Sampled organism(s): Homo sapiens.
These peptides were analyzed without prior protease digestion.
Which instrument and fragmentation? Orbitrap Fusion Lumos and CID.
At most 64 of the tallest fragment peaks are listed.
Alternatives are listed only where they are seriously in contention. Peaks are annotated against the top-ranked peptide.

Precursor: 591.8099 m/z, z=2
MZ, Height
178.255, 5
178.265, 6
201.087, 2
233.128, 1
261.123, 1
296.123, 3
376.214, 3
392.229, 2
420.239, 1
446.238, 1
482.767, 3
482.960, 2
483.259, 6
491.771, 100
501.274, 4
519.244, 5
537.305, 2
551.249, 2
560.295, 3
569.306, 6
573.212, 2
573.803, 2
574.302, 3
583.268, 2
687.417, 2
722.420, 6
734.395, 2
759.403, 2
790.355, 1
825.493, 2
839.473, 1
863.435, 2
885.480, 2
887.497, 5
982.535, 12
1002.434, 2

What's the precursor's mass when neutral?
The value is 1181.605 Da, the product of (m/z − 1.00728) and 2.

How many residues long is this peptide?
Length: 10 residues.

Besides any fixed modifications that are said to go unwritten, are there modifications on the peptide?
Nope.

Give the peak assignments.
201.087 b2 | 233.128 int PY-28 | 261.123 int PY | 296.123 y2 | 446.238 int PYGK | 483.259 y8-17^2 | 491.771 y8^2 | 501.274 b9^2 | 537.305 y4 | 687.417 int PYGKIK | 722.420 y6 | 759.403 b7 | 885.480 y7 | 887.497 b8 | 982.535 y8

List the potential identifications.
AEPYGKIKNY
Assignment confidence: 0.99